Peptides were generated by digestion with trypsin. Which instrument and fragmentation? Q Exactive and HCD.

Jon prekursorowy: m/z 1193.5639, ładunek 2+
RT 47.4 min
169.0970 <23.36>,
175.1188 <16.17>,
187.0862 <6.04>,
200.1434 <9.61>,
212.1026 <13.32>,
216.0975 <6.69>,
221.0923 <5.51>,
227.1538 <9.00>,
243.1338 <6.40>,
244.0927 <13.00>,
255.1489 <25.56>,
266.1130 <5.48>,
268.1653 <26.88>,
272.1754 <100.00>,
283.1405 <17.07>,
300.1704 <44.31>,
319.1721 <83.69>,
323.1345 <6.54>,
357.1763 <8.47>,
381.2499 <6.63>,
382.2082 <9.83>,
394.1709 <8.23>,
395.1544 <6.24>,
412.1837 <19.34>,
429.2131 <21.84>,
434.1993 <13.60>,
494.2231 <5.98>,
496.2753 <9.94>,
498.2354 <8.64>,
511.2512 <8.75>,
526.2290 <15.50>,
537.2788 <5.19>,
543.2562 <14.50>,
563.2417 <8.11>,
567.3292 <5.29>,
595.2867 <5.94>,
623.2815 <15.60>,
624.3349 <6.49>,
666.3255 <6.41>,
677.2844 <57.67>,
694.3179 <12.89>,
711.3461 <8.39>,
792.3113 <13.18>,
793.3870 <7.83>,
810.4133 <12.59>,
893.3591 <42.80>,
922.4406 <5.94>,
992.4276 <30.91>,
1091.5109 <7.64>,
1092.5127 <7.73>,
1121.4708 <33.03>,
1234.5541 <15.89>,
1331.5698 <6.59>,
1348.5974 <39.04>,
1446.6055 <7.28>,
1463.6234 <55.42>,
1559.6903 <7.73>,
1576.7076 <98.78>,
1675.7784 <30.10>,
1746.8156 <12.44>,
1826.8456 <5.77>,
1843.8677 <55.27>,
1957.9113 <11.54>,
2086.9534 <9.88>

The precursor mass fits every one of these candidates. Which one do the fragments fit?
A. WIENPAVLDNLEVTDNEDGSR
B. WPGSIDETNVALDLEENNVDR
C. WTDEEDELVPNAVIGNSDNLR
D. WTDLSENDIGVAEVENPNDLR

(A)
Match counts for b and y ions: 24 for A, 1 for B, 1 for C and 1 for D.

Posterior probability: 0.99
Labelled peaks:
y1 +R 175.1188
y3 +GS 319.1721
y4 +D 434.1993
y5 +E 563.2417
y6 +N 677.2844
y7 +D 792.3113
y8 +T 893.3591
y9 +V 992.4276
y10 +E 1121.4708
y11 +L 1234.5541
y12 +N 1348.5974
y13 +D 1463.6234
y14 +L 1576.7076
y15 +V 1675.7784
y16 +A 1746.8156
y17 +P 1843.8677
y17^2+ 922.4406
y18 +N 1957.9113
y19 +E 2086.9534
b2 +WI 300.1704
b3 +E 429.2131
b4 +N 543.2562
b6 +PA 711.3461
b7 +V 810.4133
y12-17 1331.5698
y13-17 1446.6055
y14-17 1559.6903
y17-17 1826.8456
y20-18^2+ 1091.5109
b4-17 526.2290
b5-17 623.2815
b6-17 694.3179
b7-17 793.3870
a2 272.1754
internal PA 169.0970
internal NP 212.1026
internal EN-28 216.0975
internal IE 243.1338
internal EN 244.0927
internal PAV 268.1653
internal NPA 283.1405
internal IEN 357.1763
internal PAVL 381.2499
internal NPAV 382.2082
internal ENPA 412.1837
internal PAVLD 496.2753